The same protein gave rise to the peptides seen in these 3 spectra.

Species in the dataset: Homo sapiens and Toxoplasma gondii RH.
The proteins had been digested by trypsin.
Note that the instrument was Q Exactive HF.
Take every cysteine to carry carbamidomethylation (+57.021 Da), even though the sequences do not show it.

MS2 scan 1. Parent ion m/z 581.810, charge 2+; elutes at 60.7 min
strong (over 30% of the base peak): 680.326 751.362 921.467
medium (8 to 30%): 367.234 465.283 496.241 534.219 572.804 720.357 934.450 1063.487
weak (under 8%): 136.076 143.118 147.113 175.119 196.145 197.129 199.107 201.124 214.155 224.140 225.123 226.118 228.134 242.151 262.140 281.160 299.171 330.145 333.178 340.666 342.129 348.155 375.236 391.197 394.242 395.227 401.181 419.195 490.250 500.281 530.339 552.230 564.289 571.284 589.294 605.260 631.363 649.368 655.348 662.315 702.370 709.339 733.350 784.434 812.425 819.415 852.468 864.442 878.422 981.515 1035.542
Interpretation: QLGLAPSYADK, firm
What each peak is:
ion	m/z
imm. Y	136.076
y1	147.113
a2	214.155
b2-H2O	224.140
b2-NH3	225.123
b2	242.151
y2	262.140
b3-H2O	281.160
b3	299.171
internal PSY-H2O	330.145
y3	333.178
y6++	340.666
internal PSY	348.155
b4-H2O	394.242
b4-NH3	395.227
internal APSY	419.195
b5-H2O	465.283
y4	496.241
internal PSYAD	534.219
precursor-H2O++	572.804
b7-H2O	649.368
y6-H2O	662.315
y6	680.326
y7-H2O	733.350
y7	751.362
b8-H2O	812.425
y8	864.442
y9	921.467

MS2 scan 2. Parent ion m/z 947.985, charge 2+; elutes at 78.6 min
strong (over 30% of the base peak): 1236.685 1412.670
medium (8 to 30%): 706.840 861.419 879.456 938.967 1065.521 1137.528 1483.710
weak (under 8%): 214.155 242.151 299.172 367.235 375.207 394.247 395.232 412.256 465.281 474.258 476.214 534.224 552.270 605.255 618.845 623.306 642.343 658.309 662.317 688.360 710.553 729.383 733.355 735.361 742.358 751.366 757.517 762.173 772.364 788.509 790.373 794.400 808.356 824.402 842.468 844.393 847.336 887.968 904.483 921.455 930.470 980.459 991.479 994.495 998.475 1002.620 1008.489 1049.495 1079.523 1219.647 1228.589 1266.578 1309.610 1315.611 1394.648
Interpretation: QLGLAPSYADKQAFEEK, firm
What each peak is:
ion	m/z
a2	214.155
b2	242.151
b3	299.172
b4-H2O	394.247
b4-NH3	395.232
b4	412.256
b5-H2O	465.281
internal QAFE	476.214
internal PSYAD	534.224
y4	552.270
y5	623.306
y11++	658.309
internal PSYADK	662.317
y12++	706.840
y6-H2O	733.355
y13++	742.358
y6	751.366
y7	879.456
precursor-H2O++	938.967
y8	994.495
y9	1065.521
y10	1228.589
y11	1315.611
y12-H2O	1394.648
y12	1412.670
y13	1483.710

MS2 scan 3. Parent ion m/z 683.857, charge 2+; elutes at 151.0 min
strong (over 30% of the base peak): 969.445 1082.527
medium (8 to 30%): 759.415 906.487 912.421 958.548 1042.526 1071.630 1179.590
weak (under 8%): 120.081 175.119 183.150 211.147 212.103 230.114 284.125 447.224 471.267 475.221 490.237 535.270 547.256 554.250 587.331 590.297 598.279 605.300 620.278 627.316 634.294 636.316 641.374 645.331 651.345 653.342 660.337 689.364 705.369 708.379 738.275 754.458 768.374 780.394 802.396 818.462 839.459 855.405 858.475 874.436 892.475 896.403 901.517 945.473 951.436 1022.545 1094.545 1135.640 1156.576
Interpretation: LPNPADVLGPMDK, firm
What each peak is:
ion	m/z
a2	183.150
b2	211.147
y4	490.237
y5	547.256
b6-H2O	590.297
y12++	627.316
y6	660.337
b7-H2O	689.364
y7	759.415
y8	874.436
y9	945.473
y10	1042.526
y11	1156.576

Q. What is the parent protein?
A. Calmodulin (BN1205_076770, A0A0F7V1A1, Toxoplasma gondii).

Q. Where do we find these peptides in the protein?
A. LPNPADVLGPMDK (15-27), QLGLAPSYADK (107-117), QLGLAPSYADKQAFEEK (107-123).

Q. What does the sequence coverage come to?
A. The coverage comes to 30 of 213 residues, or 14%.